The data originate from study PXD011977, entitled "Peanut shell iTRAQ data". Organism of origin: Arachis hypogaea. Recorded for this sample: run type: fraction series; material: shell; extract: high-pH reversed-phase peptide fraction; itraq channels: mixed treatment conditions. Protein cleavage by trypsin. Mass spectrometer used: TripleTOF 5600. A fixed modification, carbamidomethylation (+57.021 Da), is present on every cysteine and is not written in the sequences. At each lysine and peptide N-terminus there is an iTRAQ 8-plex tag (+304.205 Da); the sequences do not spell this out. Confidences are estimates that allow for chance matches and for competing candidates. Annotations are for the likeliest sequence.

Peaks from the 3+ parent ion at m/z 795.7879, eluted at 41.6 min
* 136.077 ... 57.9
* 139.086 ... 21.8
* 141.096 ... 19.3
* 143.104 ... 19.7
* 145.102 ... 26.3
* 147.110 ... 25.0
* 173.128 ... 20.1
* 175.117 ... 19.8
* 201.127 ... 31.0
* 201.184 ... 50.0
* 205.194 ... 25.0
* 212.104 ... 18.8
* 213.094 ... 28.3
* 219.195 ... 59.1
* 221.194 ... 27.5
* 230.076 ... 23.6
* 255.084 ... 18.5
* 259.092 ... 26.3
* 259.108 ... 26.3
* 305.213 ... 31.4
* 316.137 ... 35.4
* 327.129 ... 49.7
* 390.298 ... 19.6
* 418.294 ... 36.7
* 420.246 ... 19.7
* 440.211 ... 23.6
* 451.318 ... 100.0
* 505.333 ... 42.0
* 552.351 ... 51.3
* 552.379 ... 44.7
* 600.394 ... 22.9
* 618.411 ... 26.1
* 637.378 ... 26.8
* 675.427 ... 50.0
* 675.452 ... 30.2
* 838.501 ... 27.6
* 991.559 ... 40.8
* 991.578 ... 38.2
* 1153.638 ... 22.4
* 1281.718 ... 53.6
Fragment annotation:
136.077 → Imm-Y
305.213 → whole tag
327.129 → int PND
390.298 → a1
418.294 → b1
440.211 → int IPND
451.318 → y1
505.333 → b2
600.394 → b3-H2O
618.411 → b3
675.427 → b4
838.501 → b5
991.578 → y6
1153.638 → b8
1281.718 → b9
Best match: LSIGYSLDQIPNDITK
Confidence in the match: firm, 99%
PTMs: only the fixed ones; Monoisotopic mass: 2384.3412 Da; Precursor error: +0.3 ppm; Cleavages seen: 9 of 15; Observed mass: 2384.342 Da